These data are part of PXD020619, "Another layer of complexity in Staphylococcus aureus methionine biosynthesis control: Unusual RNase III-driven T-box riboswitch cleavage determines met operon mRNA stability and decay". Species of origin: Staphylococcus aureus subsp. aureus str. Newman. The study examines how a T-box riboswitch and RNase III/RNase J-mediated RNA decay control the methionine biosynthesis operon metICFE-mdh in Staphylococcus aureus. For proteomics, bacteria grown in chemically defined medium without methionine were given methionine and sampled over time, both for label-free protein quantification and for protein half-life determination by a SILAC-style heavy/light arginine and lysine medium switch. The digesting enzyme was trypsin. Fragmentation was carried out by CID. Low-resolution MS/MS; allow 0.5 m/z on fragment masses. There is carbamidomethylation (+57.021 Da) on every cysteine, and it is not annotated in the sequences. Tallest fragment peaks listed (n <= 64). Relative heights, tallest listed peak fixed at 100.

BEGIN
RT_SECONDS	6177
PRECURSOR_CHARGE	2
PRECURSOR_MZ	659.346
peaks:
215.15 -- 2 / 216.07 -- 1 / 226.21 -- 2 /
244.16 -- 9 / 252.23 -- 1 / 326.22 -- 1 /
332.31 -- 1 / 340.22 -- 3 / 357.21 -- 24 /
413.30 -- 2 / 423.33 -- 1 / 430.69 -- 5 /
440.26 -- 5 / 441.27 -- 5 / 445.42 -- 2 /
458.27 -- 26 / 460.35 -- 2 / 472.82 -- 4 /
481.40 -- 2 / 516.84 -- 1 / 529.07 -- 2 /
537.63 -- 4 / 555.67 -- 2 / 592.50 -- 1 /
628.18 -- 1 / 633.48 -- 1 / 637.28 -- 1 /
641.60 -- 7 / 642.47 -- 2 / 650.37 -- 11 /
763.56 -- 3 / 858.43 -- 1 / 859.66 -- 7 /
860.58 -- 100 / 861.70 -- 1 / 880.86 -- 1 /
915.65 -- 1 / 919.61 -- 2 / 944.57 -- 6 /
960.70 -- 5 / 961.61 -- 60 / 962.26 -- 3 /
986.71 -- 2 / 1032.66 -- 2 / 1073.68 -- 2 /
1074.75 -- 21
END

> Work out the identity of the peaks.
226.21 [b2-H2O]; 244.16 [b2]; 340.22 [b3-NH3]; 357.21 [b3]; 430.69 [y7²⁺]; 440.26 [b4-H2O]; 441.27 [b4-NH3]; 458.27 [b4]; 529.07 [y9-H2O²⁺]; 650.37 [precursor-H2O²⁺]; 763.56 [y6]; 860.58 [y7]; 861.70 [y7 13C]; 944.57 [y8-NH3]; 961.61 [y8]; 1074.75 [y9]

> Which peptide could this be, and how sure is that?
NEITPGNFIFR[+10.0083]
Confidence in the match: 99%